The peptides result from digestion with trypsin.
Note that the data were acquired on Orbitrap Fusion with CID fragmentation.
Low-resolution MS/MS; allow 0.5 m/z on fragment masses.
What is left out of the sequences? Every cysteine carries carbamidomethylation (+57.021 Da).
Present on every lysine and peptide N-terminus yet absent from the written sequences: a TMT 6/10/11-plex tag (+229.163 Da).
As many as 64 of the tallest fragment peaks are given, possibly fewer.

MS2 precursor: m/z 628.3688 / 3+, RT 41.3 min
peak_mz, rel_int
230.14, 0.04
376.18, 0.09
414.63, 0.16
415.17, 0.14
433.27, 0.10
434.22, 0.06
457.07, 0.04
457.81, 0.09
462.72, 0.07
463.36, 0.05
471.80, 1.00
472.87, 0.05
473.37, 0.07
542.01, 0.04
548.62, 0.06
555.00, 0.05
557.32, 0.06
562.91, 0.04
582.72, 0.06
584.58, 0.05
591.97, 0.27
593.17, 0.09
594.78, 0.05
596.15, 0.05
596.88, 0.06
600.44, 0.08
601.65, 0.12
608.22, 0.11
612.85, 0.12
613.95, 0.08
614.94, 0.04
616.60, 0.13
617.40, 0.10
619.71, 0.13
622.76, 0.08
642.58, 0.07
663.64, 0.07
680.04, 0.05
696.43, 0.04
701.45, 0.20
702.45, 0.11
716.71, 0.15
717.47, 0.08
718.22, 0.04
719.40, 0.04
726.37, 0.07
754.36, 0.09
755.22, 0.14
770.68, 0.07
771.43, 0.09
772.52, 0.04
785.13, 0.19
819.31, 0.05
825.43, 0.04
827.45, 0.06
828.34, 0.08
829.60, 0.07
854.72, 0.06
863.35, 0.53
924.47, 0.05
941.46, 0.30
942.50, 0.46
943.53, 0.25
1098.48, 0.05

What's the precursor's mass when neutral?
Mass (neutral) 1882.085 Da, computed as (m/z − 1.00728) × 3.

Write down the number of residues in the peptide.
14 amino acid residues.

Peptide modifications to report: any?
No, none to report.

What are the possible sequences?
HSFAVGLPGSPDLK (0.98)

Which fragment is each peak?
376.18 y1, 414.63 b6++, 591.97 b10++, 701.45 y4, 702.45 y4 iso1, 754.36 b13++, 771.43 b5, 772.52 b5 iso1, 827.45 y6-H2O, 828.34 b6, 941.46 b7, 942.50 y7, 943.53 y7 iso1

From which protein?
Asparagine synthetase B [glutamine-hydrolyzing] (asnB, P22106), residues 269 to 282.